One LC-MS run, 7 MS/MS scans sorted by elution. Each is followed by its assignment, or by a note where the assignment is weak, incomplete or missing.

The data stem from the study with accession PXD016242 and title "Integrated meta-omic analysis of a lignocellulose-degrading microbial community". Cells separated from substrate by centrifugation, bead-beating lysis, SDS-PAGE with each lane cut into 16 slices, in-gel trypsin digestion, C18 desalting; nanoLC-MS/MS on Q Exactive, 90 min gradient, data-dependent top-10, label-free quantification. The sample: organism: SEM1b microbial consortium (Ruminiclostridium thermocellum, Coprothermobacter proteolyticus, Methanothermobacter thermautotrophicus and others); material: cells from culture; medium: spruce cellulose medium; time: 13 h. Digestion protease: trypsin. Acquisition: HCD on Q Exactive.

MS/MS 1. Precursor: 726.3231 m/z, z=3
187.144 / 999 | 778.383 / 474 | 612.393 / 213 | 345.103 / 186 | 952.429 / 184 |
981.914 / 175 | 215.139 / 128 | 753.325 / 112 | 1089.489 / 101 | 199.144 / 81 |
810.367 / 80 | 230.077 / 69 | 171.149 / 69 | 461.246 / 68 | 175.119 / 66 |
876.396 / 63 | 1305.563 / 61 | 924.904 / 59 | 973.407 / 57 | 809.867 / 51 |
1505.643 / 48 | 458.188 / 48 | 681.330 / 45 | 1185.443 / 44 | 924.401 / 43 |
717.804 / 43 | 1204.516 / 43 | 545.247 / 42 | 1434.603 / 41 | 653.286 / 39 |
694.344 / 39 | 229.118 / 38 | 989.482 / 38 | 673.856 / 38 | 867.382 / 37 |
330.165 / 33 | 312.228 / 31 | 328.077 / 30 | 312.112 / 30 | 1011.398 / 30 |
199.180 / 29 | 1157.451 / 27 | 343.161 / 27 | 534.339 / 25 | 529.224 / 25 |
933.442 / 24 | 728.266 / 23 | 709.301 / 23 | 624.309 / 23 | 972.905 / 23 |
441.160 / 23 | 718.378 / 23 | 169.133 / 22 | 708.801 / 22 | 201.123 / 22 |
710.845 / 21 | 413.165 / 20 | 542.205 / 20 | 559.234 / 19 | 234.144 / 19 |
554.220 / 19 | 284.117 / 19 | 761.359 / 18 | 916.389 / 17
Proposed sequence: TIDNDLAETDHC[Propionamide]PGYGSAAR
Chance of being right: 90%
Alternative assignments: -
Peak annotations:
- a2, 187.144
- y8, 778.383
- internal DND, 345.103
- y9, 952.429
- y18(2+), 981.914
- b2, 215.139
- y14(2+), 753.325
- y10, 1089.489
- y15(2+) 13C, 810.367
- internal DN, 230.077
- y5, 461.246
- y1, 175.119
- y12, 1305.563
- y17(2+) 13C, 924.904
- y18-NH3(2+), 973.407
- y15(2+), 809.867
- y14, 1505.643
- internal IDND, 458.188
- y7, 681.330
- y17(2+), 924.401
- y13(2+), 717.804
- y11, 1204.516
- y10(2+), 545.247
- y13, 1434.603
- y12(2+), 653.286
- internal ID, 229.118
- y16(2+), 867.382
- b3, 330.165
- internal HC[Propionamide], 312.112
- internal IDN, 343.161
- y13-H2O(2+) 13C, 709.301
- y6, 624.309
- y18-H2O(2+), 972.905
- y13-H2O(2+), 708.801
- internal ID-CO, 201.123
- b5-NH3, 542.205
- b5, 559.234
- internal HC[Propionamide]-CO, 284.117
- y8-NH3, 761.359

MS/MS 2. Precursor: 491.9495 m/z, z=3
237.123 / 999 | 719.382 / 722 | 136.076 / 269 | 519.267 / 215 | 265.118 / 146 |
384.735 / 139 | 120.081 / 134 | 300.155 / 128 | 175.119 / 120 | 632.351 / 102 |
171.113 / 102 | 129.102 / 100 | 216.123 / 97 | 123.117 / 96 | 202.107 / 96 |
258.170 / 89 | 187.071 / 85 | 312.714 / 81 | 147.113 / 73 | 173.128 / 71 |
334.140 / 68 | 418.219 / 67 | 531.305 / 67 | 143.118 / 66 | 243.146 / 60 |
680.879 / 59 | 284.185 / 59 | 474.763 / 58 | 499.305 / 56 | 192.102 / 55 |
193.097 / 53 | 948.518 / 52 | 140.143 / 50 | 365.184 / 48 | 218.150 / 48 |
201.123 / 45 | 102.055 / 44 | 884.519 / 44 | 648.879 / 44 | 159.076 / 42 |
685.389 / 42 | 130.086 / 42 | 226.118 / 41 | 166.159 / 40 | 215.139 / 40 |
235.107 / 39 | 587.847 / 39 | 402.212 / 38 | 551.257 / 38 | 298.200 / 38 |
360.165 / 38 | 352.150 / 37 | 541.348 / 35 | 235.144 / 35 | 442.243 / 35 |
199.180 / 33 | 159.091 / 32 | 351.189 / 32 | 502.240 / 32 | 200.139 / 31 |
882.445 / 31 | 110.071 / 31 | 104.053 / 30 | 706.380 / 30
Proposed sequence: LGELLGK[Carbamidomethyl]EVIM[Oxidation]AK
Chance of being right: 75%
Alternative assignments: -
Peak annotations:
- b7(2+), 384.735
- b3, 300.155
- b2, 171.113
- y1-H2O, 129.102
- y1, 147.113
- y9(2+), 531.305
- a2, 143.118
- y12(2+), 680.879
- y8(2+), 474.763
- y9-CH4SO(2+), 499.305
- y8, 948.518
- y3, 365.184
- y2, 218.150
- y2-NH3, 201.123
- imm. E, 102.055
- y8-CH4SO, 884.519
- y12-CH4SO(2+), 648.879
- y1-NH3, 130.086
- y10(2+), 587.847
- y2-H2O, 200.139
- imm. M, 104.053
- y6, 706.380

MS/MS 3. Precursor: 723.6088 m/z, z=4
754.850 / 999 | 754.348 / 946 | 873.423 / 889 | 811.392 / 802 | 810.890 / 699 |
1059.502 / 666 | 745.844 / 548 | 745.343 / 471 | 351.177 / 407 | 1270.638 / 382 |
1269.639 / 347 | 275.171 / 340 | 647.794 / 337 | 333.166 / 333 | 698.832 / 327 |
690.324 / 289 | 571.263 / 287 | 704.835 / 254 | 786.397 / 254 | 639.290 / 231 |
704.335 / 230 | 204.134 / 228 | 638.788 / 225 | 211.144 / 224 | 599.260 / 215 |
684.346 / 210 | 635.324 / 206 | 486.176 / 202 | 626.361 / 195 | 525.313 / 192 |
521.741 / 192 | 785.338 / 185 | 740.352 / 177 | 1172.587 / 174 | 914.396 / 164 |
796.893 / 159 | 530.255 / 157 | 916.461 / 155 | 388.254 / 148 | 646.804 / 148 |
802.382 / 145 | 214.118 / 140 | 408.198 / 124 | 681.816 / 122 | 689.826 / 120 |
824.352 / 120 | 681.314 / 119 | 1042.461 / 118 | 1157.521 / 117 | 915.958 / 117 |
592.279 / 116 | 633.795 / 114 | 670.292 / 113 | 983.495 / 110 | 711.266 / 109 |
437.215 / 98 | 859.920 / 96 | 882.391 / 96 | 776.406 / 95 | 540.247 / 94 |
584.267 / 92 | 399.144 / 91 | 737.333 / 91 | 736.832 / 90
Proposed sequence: NVHGYIIGEHGDSQLPLWSC[Carbamidomethyl]THIAGK as its M+2 isotope
Chance of being right: 99%
Alternative assignments: -
Peak annotations:
- b14(2+) 13C, 754.850
- b14(2+), 754.348
- y8, 873.423
- b15(2+) 13C, 811.392
- b15(2+), 810.890
- y9, 1059.502
- b14-H2O(2+) 13C, 745.844
- b14-H2O(2+), 745.343
- b3, 351.177
- y11 13C, 1270.638
- y11, 1269.639
- y3, 275.171
- b3-H2O, 333.166
- b13(2+), 690.324
- b5, 571.263
- y7, 786.397
- y2, 204.134
- internal LP, 211.144
- b6, 684.346
- y11(2+), 635.324
- internal SC[Carbamidomethyl]TH, 486.176
- y6, 626.361
- y5, 525.313
- y9-NH3(2+), 521.741
- y10, 1172.587
- y9(2+), 530.255
- b17(2+) 13C, 916.461
- y4, 388.254
- b12(2+), 646.804
- b15-NH3(2+), 802.382
- b2, 214.118
- b4, 408.198
- b13-H2O(2+) 13C, 681.816
- b13-H2O(2+), 681.314
- b17(2+), 915.958
- b9, 983.495
- y8(2+), 437.215
- internal C[Carbamidomethyl]TH, 399.144

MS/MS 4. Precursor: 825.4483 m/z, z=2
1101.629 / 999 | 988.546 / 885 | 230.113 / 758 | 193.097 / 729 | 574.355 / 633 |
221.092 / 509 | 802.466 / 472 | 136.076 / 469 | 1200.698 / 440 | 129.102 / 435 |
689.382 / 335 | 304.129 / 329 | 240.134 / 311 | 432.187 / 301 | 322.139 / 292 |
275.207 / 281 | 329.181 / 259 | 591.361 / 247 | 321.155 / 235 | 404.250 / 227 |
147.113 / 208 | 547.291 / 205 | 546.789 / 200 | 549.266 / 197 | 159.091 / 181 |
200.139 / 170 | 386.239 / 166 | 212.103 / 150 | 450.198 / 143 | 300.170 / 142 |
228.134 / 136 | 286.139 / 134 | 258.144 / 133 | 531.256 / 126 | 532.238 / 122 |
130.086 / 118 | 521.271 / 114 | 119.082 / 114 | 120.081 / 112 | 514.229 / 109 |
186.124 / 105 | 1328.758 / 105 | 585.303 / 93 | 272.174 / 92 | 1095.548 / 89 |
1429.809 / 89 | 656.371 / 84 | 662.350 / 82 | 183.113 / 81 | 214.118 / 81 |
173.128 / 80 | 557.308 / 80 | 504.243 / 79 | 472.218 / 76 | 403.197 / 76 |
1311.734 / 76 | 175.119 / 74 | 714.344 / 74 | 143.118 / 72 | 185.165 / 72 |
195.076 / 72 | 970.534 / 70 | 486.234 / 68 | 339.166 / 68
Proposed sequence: none found

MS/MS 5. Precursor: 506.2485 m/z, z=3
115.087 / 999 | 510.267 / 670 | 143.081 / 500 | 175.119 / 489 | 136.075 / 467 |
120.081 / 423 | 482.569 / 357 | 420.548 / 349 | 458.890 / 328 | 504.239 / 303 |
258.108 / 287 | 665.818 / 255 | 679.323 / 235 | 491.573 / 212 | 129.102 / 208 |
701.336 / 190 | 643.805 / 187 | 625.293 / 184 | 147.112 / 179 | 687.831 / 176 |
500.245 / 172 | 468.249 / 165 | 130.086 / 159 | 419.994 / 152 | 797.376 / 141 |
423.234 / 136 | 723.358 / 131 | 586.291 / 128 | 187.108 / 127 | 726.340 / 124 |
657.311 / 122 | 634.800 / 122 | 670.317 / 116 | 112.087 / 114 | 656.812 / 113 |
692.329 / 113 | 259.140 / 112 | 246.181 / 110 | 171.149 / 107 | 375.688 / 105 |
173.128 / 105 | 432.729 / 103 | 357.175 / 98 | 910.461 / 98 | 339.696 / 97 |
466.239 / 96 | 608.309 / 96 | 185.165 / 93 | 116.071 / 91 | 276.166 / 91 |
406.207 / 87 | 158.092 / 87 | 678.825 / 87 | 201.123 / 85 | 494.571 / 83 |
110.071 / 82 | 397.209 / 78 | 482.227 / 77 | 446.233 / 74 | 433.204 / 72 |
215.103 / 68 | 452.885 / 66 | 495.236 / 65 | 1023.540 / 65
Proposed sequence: unidentified

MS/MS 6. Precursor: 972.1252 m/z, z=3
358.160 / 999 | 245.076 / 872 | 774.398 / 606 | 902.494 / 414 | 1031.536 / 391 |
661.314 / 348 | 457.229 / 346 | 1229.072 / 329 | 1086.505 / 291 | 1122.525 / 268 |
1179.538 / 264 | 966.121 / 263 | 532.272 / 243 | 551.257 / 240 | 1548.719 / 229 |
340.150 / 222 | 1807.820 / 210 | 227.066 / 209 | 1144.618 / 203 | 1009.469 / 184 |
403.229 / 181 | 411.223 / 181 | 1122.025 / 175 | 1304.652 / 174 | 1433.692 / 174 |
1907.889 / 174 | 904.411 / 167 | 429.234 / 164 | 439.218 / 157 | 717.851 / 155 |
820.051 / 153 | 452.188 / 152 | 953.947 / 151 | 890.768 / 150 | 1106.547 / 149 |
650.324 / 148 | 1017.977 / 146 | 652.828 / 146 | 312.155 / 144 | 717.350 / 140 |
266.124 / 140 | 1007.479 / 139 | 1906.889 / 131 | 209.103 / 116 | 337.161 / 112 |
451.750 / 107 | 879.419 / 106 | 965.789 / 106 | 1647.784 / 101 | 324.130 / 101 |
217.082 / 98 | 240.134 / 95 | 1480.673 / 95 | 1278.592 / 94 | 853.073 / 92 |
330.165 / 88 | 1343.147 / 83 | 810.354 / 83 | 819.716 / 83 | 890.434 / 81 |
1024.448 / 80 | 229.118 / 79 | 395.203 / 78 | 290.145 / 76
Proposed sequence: EDLVVDAHQVC[Carbamidomethyl]VDEC[Carbamidomethyl]LEKLEELDR as its M+1 isotope
Chance of being right: 99%
Alternative assignments: -
Peak annotations:
- b3, 358.160
- b2, 245.076
- y6, 774.398
- y7, 902.494
- y8, 1031.536
- y5, 661.314
- b4, 457.229
- y20(2+), 1229.072
- y17(2+), 1086.505
- y18(2+) 13C, 1122.525
- y19(2+), 1179.538
- precursor-NH3(3+), 966.121
- y4, 532.272
- y12, 1548.719
- b3-H2O, 340.150
- y14, 1807.820
- b2-H2O, 227.066
- y9, 1144.618
- y16-NH3(2+), 1009.469
- y3, 403.229
- y18(2+), 1122.025
- y10, 1304.652
- y11, 1433.692
- y15 13C, 1907.889
- y14(2+), 904.411
- a4, 429.234
- b4-H2O, 439.218
- y11(2+) 13C, 717.851
- internal DAHQ, 452.188
- y15(2+), 953.947
- y22(3+) 13C, 890.768
- b10, 1106.547
- y16(2+), 1017.977
- y10(2+), 652.828
- y11(2+), 717.350
- internal HQ, 266.124
- b9, 1007.479
- y15, 1906.889
- internal AH, 209.103
- internal AHQ, 337.161
- y7(2+), 451.750
- b8, 879.419
- precursor-H2O(3+), 965.789
- y13, 1647.784
- internal DAH, 324.130
- a2, 217.082
- b13, 1480.673
- a3, 330.165
- y22(3+), 890.434
- internal DL, 229.118
- y2, 290.145

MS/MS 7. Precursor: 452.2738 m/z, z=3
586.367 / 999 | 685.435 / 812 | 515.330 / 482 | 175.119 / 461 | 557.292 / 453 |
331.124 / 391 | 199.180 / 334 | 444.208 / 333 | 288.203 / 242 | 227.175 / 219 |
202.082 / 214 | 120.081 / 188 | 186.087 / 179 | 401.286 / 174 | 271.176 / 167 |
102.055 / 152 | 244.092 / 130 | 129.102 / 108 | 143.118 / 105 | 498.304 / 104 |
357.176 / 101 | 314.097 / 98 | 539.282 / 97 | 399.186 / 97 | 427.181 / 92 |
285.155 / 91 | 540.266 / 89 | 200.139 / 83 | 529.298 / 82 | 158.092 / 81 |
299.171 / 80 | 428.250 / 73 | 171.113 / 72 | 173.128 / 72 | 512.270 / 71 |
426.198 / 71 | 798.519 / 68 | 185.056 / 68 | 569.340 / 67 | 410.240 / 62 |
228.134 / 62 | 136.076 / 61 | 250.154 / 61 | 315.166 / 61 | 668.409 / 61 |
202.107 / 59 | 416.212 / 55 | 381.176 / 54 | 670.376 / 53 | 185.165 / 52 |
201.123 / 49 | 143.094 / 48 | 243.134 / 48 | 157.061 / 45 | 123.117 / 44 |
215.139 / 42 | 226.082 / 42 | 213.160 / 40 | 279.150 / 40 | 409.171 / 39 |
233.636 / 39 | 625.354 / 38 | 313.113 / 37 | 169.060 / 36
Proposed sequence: not identified